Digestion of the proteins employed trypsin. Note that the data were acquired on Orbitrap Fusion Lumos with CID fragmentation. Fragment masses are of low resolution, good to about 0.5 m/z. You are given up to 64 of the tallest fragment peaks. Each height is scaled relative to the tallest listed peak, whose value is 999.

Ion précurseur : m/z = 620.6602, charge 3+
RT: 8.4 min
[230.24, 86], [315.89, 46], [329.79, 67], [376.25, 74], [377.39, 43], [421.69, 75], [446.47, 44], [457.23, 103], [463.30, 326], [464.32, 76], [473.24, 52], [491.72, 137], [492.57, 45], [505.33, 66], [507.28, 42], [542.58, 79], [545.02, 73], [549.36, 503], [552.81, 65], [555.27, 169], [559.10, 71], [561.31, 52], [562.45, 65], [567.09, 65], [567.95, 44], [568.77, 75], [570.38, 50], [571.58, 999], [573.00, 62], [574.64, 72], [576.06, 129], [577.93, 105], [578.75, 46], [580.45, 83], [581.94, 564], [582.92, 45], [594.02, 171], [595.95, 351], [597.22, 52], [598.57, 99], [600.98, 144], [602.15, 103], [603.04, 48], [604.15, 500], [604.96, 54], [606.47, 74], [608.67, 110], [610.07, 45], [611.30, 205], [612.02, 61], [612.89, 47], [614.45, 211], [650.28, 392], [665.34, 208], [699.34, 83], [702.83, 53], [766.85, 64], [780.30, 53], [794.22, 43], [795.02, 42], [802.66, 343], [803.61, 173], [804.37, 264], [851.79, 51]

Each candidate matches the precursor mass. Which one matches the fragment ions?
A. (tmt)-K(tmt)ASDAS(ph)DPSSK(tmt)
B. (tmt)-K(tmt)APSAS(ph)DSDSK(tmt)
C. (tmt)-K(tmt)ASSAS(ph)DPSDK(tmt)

B, that is, (tmt)-K(tmt)APSAS(ph)DSDSK(tmt). Count the b and y ions that match: 6 for A, 12 for B and 5 for C.

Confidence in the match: 98%
Annotation: 376.25 = y1, 463.30 = y2, 665.34 = y4, 780.30 = y5, 457.23 = b5²⁺, 598.57 = b7²⁺, 699.34 = b9²⁺, 491.72 = b6-H3PO4²⁺, 549.36 = b7-H3PO4²⁺, 650.28 = b9-H3PO4²⁺, 464.32 = y2 13C